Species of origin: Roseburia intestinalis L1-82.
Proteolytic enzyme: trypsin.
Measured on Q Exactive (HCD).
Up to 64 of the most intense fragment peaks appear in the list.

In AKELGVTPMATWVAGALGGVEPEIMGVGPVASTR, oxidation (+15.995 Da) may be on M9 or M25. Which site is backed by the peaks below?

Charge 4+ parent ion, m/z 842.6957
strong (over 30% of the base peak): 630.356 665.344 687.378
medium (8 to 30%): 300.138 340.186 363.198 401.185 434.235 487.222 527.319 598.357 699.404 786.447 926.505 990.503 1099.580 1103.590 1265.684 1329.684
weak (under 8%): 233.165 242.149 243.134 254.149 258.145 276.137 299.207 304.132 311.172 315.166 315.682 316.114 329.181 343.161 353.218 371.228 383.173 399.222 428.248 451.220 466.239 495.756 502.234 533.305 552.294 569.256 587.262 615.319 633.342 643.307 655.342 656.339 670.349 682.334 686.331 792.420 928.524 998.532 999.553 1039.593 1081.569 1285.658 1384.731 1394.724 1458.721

Site: M25. Peptide: AKELGVTPMATWVAGALGGVEPEIM[Oxidation]GVGPVASTR. There is a fit between y13 2+ at 665.344, y10 at 990.503 and y13 at 1329.684 and M25, and none between y13 2+ at 665.344, y10 at 990.503 and y13 at 1329.684 and M9.

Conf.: confident
Peak identities:
| m/z | ion |
|---|---|
| 242.149 | int. GAL |
| 243.134 | int. EL |
| 254.149 | int. VGP |
| 258.145 | int. KE |
| 300.138 | int. PMA |
| 304.132 | int. MAT |
| 311.172 | b3-H2O |
| 315.682 | y6 2+ |
| 329.181 | b3 |
| 340.186 | int. PEI |
| 343.161 | int. GGVE |
| 353.218 | int. VGPV |
| 363.198 | y3 |
| 371.228 | int. KEL |
| 399.222 | int. ELGV |
| 401.185 | int. TPMA |
| 428.248 | int. KELG |
| 434.235 | y4 |
| 487.222 | int. PEIM[Oxidation] |
| 495.756 | y10 2+ |
| 533.305 | y5 |
| 552.294 | y11 2+ |
| 587.262 | int. PMATW |
| 598.357 | b6 |
| 630.356 | y6 |
| 633.342 | y13-CH4SO 2+ |
| 643.307 | int. PEIM[Oxidation]GV |
| 656.339 | y13-H2O 2+ |
| 665.344 | y13 2+ |
| 670.349 | y7-NH3 |
| 686.331 | int. PMATWV |
| 687.378 | y7 |
| 699.404 | b7 |
| 786.447 | y8 |
| 792.420 | b16 2+ |
| 926.505 | y10-CH4SO |
| 990.503 | y10 |
| 998.532 | b10 |
| 1039.593 | y11-CH4SO |
| 1081.569 | b11-H2O |
| 1099.580 | b11 |
| 1103.590 | y11 |
| 1265.684 | y13-CH4SO |
| 1285.658 | b12 |
| 1329.684 | y13 |
| 1384.731 | b13 |
| 1394.724 | y14-CH4SO |
| 1458.721 | y14 |